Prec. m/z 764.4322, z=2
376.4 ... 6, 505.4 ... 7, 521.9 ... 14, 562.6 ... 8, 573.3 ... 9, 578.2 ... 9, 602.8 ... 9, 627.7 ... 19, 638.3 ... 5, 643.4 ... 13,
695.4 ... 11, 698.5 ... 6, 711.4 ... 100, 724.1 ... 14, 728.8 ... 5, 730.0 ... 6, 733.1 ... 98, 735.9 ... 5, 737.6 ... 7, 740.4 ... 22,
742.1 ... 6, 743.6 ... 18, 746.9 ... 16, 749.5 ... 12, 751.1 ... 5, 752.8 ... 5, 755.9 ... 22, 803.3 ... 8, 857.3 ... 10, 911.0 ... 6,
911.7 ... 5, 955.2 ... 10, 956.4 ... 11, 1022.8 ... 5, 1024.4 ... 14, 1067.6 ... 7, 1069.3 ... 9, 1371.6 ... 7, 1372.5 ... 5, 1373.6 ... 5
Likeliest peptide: (+229.16)-GGTQPGYVYK(+229.16) (90%)
Modified residues: a TMT 6/10/11-plex tag on the N-terminus and a TMT 6/10/11-plex tag on K10; Error: -0.0 ppm; Bond coverage: 3 of 9; Residues the ladder does not order: G1-Q4, P5-Y7, V8-Y9
Marked peaks: 376.4 [y1], 573.3 [b4], 638.3 [y3]

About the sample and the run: Origin (species): Homo sapiens. The sample: run type: fraction series; material: hiPSC-derived pancreatic endocrine cells and adult pancreatic islets (mixed in TMT pool); extract: basic pH reversed-phase peptide fraction. Protein cleavage by trypsin. Which instrument and fragmentation? Orbitrap Fusion and CID. Fragment m/z values are accurate only to about 0.5.